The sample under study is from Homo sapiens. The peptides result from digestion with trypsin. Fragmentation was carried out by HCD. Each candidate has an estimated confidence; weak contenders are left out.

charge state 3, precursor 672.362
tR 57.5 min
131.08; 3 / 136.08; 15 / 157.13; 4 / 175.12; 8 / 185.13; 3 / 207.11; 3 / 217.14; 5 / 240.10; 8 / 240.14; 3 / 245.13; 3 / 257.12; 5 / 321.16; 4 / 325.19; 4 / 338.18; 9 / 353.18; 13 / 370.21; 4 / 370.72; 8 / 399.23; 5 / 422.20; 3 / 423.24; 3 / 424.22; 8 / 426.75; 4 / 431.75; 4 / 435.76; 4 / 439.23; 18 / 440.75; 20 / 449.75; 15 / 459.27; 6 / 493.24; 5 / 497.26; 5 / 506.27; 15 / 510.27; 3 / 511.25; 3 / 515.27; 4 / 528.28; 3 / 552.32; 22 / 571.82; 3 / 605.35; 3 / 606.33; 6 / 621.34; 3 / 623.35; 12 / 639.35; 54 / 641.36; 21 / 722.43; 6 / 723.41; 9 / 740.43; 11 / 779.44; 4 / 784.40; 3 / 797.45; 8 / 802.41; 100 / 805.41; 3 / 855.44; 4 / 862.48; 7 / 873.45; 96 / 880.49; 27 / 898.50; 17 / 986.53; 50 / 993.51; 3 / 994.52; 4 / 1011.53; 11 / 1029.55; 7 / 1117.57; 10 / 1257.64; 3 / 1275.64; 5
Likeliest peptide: QQLASLVGTMLAYSLTYR
Reliability: 99%
Modified residues: none
Formula: C90H147N23O27S
Share of listed intensity explained: 81%
Neutral mass: 2014.064 Da
Order not fixed by the main ion series: A4-S5
Ions assigned: immonium Y = 136.08 | int(LA-CO) = 157.13 | y1 = 175.12 | int(LA) = 185.13 | int(ML-CO) = 217.14 | b2-NH3 = 240.10 | int(ML) = 245.13 | b2 = 257.12 | y2-NH3 = 321.16 | y2 = 338.18 | b3-NH3 = 353.18 | b3 = 370.21 | y3-NH3 = 422.20 | b4-NH3 = 424.22 | y3 = 439.23 | b5-H2O = 510.27 | b5-NH3 = 511.25 | b5 = 528.28 | y4 = 552.32 | y5-H2O = 621.34 | b6-H2O = 623.35 | y5 = 639.35 | b6 = 641.36 | b7-H2O = 722.43 | b7-NH3 = 723.41 | b7 = 740.43 | b8-H2O = 779.44 | y6-H2O = 784.40 | b8 = 797.45 | y6 = 802.41 | y7-H2O = 855.44 | y7 = 873.45 | b9-H2O = 880.49 | b9 = 898.50 | y8 = 986.53 | b10-H2O = 1011.53 | b10 = 1029.55 | y9 = 1117.57 | y11-H2O = 1257.64 | y11 = 1275.64